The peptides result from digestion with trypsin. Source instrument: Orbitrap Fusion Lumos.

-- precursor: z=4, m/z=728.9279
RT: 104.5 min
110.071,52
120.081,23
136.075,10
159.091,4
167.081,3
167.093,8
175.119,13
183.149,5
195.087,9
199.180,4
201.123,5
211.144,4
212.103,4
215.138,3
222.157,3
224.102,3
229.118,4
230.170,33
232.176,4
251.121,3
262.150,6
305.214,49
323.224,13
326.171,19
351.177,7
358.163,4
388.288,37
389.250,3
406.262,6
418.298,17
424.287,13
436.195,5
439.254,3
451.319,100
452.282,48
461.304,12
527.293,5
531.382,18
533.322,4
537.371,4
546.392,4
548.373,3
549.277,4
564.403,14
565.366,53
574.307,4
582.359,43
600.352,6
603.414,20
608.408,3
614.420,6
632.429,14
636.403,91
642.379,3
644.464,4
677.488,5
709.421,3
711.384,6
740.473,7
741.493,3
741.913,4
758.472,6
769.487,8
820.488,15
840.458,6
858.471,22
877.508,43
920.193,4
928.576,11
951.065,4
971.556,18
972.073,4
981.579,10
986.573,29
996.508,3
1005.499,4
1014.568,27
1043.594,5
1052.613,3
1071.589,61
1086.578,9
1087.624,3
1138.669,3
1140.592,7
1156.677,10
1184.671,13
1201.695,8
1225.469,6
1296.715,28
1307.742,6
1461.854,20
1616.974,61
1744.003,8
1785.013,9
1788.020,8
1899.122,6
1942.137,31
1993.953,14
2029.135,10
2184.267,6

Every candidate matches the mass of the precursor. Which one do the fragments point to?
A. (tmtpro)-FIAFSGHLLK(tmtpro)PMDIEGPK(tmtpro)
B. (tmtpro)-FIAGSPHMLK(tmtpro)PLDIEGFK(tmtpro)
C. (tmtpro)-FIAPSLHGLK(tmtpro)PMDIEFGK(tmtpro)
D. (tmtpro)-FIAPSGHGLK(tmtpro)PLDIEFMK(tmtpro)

D, which is (tmtpro)-FIAPSGHGLK(tmtpro)PLDIEFMK(tmtpro).

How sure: 0.99
Labelled peaks: 110.071: immonium H; 120.081: immonium F; 167.093: int(GH-CO); 183.149: int(PL-CO); 195.087: int(GH); 201.123: int(LD-CO); 211.144: int(PL); 229.118: int(LD); 305.214: intact tag; 326.171: int(PLD); 358.163: int(DIE); 424.287: a1; 436.195: int(PSGHG); 439.254: int(PLDI); 451.319: y1; 452.282: b1; 527.293: b8-H2O 2+; 537.371: a2; 546.392: int(LK(tmtpro)); 549.277: int(PSGHGL); 565.366: b2; 582.359: y2; 603.414: int(GLK(tmtpro)); 608.408: a3; 636.403: b3; 740.473: int(HGLK(tmtpro)); 758.472: int(K(tmtpro)PLD); 820.488: b5; 840.458: y4-H2O; 858.471: y4; 877.508: b6; 971.556: y5; 986.573: a7; 1014.568: b7; 1043.594: a8; 1071.589: b8; 1086.578: y6; 1156.677: a9; 1184.671: b9; 1296.715: y8; 1616.974: b10; 1899.122: y11; 1942.137: b13; 2184.267: b15